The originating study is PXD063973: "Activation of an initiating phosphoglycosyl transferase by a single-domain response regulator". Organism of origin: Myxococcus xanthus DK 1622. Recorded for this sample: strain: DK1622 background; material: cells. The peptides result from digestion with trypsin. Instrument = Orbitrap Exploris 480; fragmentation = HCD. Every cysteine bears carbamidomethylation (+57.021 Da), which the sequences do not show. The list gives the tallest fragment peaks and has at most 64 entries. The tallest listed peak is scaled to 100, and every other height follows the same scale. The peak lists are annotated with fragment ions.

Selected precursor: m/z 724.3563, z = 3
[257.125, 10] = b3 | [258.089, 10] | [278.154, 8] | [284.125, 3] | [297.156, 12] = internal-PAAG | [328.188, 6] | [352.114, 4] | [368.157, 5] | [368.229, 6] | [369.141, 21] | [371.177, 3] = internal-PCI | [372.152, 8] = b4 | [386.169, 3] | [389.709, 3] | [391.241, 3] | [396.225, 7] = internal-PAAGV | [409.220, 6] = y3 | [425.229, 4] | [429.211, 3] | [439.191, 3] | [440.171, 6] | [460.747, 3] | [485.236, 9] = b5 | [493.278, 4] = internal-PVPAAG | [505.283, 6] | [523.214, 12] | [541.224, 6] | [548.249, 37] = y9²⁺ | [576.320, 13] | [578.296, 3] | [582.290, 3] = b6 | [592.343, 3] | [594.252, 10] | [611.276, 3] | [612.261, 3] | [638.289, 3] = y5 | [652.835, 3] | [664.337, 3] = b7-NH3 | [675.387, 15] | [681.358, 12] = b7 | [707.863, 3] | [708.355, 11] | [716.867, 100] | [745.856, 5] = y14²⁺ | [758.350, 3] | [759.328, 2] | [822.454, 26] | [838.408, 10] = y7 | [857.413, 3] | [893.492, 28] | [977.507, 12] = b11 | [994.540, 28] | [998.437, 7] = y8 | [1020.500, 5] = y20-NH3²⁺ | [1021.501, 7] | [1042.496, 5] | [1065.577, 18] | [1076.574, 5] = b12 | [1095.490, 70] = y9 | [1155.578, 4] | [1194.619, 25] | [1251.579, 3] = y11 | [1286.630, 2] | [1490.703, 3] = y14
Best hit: NAADLPVPAAGVPCISNDSFR
Confidence: confident, 99%
PTMs: only the fixed ones | Calculated monoisotopic mass: 2170.0477 Da | Mass error: -0.3 ppm | Bonds covered: 12 of 20 | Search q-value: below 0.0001 | Species: Myxococcus xanthus | Neutral mass: 2170.047 Da | Order taken from the database: N1-A3, P8-A10, I15-S16, N17-D18, S19-R21